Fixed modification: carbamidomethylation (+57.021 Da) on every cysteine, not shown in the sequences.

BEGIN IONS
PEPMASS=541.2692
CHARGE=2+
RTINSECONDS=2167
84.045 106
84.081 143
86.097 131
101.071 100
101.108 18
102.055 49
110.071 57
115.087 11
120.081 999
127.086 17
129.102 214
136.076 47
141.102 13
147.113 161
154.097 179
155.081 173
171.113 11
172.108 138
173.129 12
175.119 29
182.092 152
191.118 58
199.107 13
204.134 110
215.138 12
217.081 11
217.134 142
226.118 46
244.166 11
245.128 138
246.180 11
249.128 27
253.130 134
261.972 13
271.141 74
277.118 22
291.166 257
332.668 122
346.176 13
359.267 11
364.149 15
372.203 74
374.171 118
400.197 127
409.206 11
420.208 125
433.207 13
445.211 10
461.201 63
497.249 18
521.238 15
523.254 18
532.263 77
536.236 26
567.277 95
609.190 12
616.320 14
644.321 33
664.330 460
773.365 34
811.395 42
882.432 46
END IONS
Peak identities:
- 147.11: y1
- 204.13: y2
- 291.17: y3
- 420.21: y4
- 567.28: y5
- 664.33: y6
- 332.67: y6^2
- 811.40: y7
- 882.43: y8
- 271.14: b3
- 129.10: y1-H2O
- 433.21: y8-NH3^2
- 182.09: b2-H2O
- 253.13: b3-H2O
- 400.20: b4-H2O
- 497.25: b5-H2O
- 644.32: b6-H2O
- 773.37: b7-H2O
- 101.07: a1
- 172.11: a2
- 532.26: precursor-H2O^2
- 217.08: internal ES
- 217.13: internal FP-CO
- 245.13: internal FP
- 277.12: internal FE
- 364.15: internal FES
- 374.17: internal PFE
- 461.20: internal PFES
- 521.24: internal FPFE
- 84.05: E-H2O immonium
- 84.08: K-NH3 immonium
- 101.11: K immonium
- 102.06: E immonium
- 120.08: F immonium
ID: QAAFPFESGK
Confidence in the match: almost certain
PTMs: none | Elemental formula: C50H72N12O15 | Calculated mass: 1080.5240 Da | Intensity explained: 80% | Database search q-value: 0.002 | Observed mass: 1080.524 Da | Residues the ladder does not order: Q1-A2

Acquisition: The sample under study is from Canis lupus familiaris. Experimental condition: material: secretome (conditioned medium) of adipose-derived mesenchymal stem cells; medium: DMEM low glucose. Proteolysis: trypsin. Which instrument? Q Exactive Plus.